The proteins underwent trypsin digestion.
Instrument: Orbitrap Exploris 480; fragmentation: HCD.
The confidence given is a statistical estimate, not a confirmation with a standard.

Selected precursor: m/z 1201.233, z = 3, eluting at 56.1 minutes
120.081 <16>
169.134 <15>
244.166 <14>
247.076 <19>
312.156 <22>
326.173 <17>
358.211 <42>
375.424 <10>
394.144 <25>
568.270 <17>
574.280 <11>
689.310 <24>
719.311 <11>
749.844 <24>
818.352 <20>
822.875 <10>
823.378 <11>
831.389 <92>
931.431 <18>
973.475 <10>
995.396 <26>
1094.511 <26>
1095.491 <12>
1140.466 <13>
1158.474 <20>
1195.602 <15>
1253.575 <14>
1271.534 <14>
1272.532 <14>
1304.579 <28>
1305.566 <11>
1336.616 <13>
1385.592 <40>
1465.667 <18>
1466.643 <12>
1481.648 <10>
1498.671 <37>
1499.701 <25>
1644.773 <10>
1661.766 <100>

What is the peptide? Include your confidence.
1. MDFLTEEEYLNILESIPVENQYLEDTDPNK	99%

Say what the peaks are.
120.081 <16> imm F
169.134 <15> unassigned
244.166 <14> unassigned
247.076 <19> b2
312.156 <22> unassigned
326.173 <17> internal PVE
358.211 <42> y3
375.424 <10> unassigned
394.144 <25> b3
568.270 <17> internal PVENQ
574.280 <11> y5
689.310 <24> y6
719.311 <11> b6-H2O
749.844 <24> unassigned
818.352 <20> y7
822.875 <10> y14-NH3++
823.378 <11> y14-NH3++ 13C
831.389 <92> y14++
931.431 <18> y8
973.475 <10> unassigned
995.396 <26> b8
1094.511 <26> y9
1095.491 <12> unassigned
1140.466 <13> b9-H2O
1158.474 <20> b9
1195.602 <15> unassigned
1253.575 <14> unassigned
1271.534 <14> b10
1272.532 <14> b10 13C
1304.579 <28> unassigned
1305.566 <11> unassigned
1336.616 <13> y11
1385.592 <40> b11
1465.667 <18> y12
1466.643 <12> unassigned
1481.648 <10> b12-NH3
1498.671 <37> b12
1499.701 <25> unassigned
1644.773 <10> unassigned
1661.766 <100> y14

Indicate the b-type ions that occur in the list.
b2, b3, b8, b9, b10, b11 and b12.

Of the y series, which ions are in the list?
y3, y5, y6, y7, y8, y9, y11, y12 and y14.